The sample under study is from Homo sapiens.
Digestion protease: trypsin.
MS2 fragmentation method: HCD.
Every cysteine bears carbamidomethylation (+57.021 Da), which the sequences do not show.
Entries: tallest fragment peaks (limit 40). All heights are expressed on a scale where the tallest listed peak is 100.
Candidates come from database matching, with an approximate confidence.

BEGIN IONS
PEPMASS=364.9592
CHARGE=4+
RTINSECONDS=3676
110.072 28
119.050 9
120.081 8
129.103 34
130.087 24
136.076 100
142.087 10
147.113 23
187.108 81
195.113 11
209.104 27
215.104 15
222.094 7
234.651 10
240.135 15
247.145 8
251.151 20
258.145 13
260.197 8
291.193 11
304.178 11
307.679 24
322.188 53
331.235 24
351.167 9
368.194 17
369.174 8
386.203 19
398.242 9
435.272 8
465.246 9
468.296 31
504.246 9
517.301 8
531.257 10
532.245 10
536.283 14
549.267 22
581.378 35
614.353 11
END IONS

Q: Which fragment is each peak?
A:
* 147.113 = y(1)
* 260.197 = y(2)
* 331.235 = y(3)
* 468.296 = y(4)
* 234.651 = y(4)^2
* 581.378 = y(5)
* 291.193 = y(5)^2
* 398.242 = y(7)^2
* 258.145 = b(2)
* 386.203 = b(3)
* 549.267 = b(4)
* 129.103 = y(1)-H2O
* 130.087 = y(1)-NH3
* 240.135 = b(2)-H2O
* 368.194 = b(3)-H2O
* 369.174 = b(3)-NH3
* 531.257 = b(4)-H2O
* 532.245 = b(4)-NH3
* 187.108 = internal DV-CO
* 209.104 = internal HA
* 215.104 = internal DV
* 251.151 = internal LH
* 322.188 = internal LHA
* 435.272 = internal LHAL
* 465.246 = internal DVLH
* 110.072 = immonium H
* 136.076 = immonium Y

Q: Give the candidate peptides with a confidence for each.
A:
* KEQYLDVLHALK, confident